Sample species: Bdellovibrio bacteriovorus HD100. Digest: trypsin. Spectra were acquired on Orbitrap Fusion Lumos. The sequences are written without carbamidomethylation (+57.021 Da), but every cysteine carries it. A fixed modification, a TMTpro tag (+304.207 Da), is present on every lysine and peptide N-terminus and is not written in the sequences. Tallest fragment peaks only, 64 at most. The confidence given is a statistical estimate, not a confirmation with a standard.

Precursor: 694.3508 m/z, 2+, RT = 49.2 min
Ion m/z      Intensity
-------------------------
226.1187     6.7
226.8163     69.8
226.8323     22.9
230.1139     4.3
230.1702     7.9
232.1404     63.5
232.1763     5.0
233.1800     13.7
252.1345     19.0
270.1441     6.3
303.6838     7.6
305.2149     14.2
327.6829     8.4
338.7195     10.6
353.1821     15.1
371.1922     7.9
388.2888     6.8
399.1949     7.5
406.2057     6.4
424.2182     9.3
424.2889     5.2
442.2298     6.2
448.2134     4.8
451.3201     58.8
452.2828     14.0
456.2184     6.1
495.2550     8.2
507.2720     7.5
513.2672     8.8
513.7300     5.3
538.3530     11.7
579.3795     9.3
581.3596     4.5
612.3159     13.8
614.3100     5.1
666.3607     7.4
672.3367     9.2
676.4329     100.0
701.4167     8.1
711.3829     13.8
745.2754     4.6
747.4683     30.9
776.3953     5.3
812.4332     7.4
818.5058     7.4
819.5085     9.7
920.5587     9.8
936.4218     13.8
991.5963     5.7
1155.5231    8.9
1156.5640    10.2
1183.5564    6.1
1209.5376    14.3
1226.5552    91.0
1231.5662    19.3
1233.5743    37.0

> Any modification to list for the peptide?
None.

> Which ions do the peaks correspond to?
232.14,y_2
305.21,intact tag
424.29,a_1
448.21,y_4
452.28,b_1
612.32,b_2
711.38,b_3
776.40,y_7
812.43,b_4
936.42,y_8
1156.56,b_7

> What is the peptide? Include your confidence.
FCVTQTDGR - 99%

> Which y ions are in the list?
y2, y4, y7 and y8.

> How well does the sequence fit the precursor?
A theoretical m/z of 694.3516 puts the error at -1.1 ppm.